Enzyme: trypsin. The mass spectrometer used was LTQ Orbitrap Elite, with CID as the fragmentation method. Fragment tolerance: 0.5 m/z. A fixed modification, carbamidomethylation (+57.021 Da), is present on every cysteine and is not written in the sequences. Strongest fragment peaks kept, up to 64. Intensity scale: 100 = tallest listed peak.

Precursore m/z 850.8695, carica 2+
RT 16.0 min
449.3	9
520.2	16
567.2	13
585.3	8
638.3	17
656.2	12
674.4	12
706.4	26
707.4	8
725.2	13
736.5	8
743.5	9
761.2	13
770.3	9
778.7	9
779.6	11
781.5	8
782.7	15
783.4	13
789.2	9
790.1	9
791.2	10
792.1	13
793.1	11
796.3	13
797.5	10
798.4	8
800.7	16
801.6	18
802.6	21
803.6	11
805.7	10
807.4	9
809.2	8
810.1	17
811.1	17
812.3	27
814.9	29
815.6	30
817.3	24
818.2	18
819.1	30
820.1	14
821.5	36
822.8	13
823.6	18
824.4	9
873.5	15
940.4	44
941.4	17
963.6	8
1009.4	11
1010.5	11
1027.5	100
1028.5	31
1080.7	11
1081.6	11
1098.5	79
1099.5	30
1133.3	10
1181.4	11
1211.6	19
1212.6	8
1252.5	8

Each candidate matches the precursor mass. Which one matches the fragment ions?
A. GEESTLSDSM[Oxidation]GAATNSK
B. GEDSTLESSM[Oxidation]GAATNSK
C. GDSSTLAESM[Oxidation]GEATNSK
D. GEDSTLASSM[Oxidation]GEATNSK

Chosen: D (GEDSTLASSM[Oxidation]GEATNSK). b and y ion matches: 6 for A, 8 for B, 8 for C and 12 for D.

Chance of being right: 99%
Annotation:
ion	m/z
y(10)	1027.5
y(11)	1098.5
y(9)	940.4
y(10) isotope	1028.5
y(11) isotope	1099.5
y(7)	706.4
y(12)	1211.6
y(9) isotope	941.4
y(5)	520.2
b(7)	674.4
b(7)-H2O	656.2
b(12)	1181.4
y(10)-H2O	1009.4
y(4)	449.3
y(12) isotope	1212.6
b(6)-H2O	585.3
y(7) isotope	707.4
b(13)	1252.5